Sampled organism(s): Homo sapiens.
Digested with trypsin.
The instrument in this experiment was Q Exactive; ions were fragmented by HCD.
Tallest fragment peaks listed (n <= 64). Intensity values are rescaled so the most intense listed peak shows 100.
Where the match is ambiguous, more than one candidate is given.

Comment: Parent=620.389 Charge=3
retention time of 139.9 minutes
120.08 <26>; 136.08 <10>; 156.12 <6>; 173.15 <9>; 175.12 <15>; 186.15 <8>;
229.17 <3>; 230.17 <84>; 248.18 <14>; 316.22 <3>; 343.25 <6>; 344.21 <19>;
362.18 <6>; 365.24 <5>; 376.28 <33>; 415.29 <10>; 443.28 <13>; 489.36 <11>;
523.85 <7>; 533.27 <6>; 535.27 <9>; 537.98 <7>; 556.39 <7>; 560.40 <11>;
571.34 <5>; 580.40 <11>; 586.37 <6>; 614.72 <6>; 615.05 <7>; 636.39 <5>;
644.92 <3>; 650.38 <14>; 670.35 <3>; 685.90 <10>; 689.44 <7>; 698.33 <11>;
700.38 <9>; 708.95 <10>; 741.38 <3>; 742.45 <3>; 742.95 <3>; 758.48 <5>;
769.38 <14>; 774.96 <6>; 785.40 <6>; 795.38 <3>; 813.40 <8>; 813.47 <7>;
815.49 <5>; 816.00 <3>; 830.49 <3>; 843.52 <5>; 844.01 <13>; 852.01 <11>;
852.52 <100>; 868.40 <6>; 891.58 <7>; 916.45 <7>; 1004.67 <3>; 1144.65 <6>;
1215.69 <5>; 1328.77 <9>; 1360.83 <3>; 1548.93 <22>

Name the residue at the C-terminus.
Lysine, K.

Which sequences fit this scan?
[TMT6plex]-NVQELK[TMT6plex]EAIK[TMT6plex] (prob. 0.99)

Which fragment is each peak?
376.28 y1 +K[TMT6plex], 489.36 y2 +I, 560.40 y3 +A, 689.44 y4 +E, 523.85 y5(2+) +K[TMT6plex], 580.40 y6(2+) +L, 644.92 y7(2+) +E, 708.95 y8(2+) +Q, 758.48 y9(2+) +V, 344.21 b1 +[TMT6plex]-N, 443.28 b2 +V, 571.34 b3 +Q, 700.38 b4 +E, 813.47 b5 +L, 650.38 b7(2+) +K[TMT6plex]E, 685.90 b8(2+) +A, 742.45 b9(2+) +I, 316.22 a1, 415.29 a2, 614.72 p-17(3+), 230.17 cleaved tag, 615.05 p-17(3+) 13C, 742.95 b9(2+) 13C

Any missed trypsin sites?
1, on the C-terminal side of K6.

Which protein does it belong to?
Collagen alpha-1(VI) chain (COL6A1, P12109), residues 683 to 692.

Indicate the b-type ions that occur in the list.
b1, b2, b3, b4, b5, b7, b8 and b9.